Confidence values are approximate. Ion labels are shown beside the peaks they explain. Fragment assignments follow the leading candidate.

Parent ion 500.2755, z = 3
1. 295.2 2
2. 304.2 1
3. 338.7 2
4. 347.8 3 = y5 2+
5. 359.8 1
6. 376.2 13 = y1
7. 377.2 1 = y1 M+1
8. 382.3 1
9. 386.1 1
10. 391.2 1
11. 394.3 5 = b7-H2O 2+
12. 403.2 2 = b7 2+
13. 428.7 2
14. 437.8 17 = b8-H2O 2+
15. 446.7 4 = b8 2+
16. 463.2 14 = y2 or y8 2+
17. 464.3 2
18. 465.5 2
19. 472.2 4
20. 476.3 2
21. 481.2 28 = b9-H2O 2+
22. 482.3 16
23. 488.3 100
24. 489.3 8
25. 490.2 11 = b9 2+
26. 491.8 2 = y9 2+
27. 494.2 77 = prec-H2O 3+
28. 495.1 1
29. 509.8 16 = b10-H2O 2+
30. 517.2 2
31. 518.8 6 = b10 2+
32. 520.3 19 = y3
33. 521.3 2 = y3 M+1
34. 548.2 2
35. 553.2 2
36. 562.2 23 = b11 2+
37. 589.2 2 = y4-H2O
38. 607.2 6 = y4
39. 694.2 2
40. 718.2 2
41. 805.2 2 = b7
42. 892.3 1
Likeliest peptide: (+229.16)-STVGGSSSSGSK(+229.16)
Posterior probability: 0.99
Not ruled out: -
PTMs: a TMT 6/10/11-plex tag on the N-terminus and a TMT 6/10/11-plex tag on K12 | Chemical formula: C55[13C]8H109N15[15N]2O24 | Theoretical neutral mass: 1497.8040 Da | Error: +0.4 ppm | Explained intensity: 62% | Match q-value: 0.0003 | Protein match: RNA-binding Raly-like protein (Ralyl, Q8BTF8) | Location: 181-192 | Measured neutral mass: 1497.805 Da | Order taken from the database: S1-V3, G4-S7

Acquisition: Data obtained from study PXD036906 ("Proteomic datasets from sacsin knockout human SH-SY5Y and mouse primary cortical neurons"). Derived from Mus musculus. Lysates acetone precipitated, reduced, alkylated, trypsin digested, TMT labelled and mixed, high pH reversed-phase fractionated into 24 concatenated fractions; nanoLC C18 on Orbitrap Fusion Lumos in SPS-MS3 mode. Cleaved with trypsin. Fragmented by CID. Expect fragment mass errors of up to 0.5 m/z.